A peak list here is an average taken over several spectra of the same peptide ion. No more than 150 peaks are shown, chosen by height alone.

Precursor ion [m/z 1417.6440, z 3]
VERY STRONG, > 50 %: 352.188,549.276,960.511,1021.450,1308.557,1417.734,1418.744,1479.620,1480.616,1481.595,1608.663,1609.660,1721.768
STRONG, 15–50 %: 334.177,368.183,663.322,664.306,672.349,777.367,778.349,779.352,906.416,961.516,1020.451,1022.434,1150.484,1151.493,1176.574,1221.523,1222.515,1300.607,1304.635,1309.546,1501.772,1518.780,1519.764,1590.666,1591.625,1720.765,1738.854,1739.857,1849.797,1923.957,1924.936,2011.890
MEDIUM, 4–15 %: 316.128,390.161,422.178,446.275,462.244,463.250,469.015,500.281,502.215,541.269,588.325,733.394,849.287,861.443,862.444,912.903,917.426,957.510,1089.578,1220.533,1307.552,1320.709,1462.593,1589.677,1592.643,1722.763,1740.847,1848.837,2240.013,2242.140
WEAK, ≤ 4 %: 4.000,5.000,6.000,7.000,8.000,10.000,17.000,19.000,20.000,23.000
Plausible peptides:
1. LGFKGETQVTDQLTGYGQWEYQIQGN(deam)SAEN(deam)ENNSWTR - 0.65
2. LGFKGETQVTDQLTGYGQWEYQIQGN(deam)SAENEN(deam)NSWTR - 0.20
3. LGFKGETQVTDQLTGYGQWEYQIQGN(deam)SAENENN(deam)SWTR - 0.15
Protein match: Outer membrane porin C (ompC, P06996)
Species: Escherichia coli
Assignments (best match): internal WE (316.128) | b4 (446.275) | y3 (462.244) | y3 isotope (463.250) | y8-H2O^2 (502.215) | y4 (549.276) | y5 (663.322) | b7 (733.394) | y6 (777.367) | b8 (861.443) | b8 isotope (862.444) | y7 (906.416) | b9 (960.511) | b9 isotope (961.516) | y8 (1021.450) | y9 (1150.484) | y9 isotope (1151.493) | b11 (1176.574) | y10 (1221.523) | y10 isotope (1222.515) | b12 (1304.635) | y11 (1308.557) | y11 isotope (1309.546) | y13-H2O (1462.593) | y13 (1480.616) | y13 isotope (1481.595) | b14-NH3 (1501.772) | b14 (1518.780) | b14 isotope (1519.764) | y14-H2O (1590.666) | y14-NH3 (1591.625) | y14-NH3 isotope (1592.643) | y14 (1608.663) | y14 isotope (1609.660) | y15 (1721.768) | y15 isotope (1722.763) | b16 (1738.854) | b16 isotope (1739.857) | b16 2nd isotope (1740.847) | y16 (1849.797) | b18 (1923.957) | b18 isotope (1924.936)

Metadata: The origin of the sample is Escherichia coli. Fragmentation method: HCD.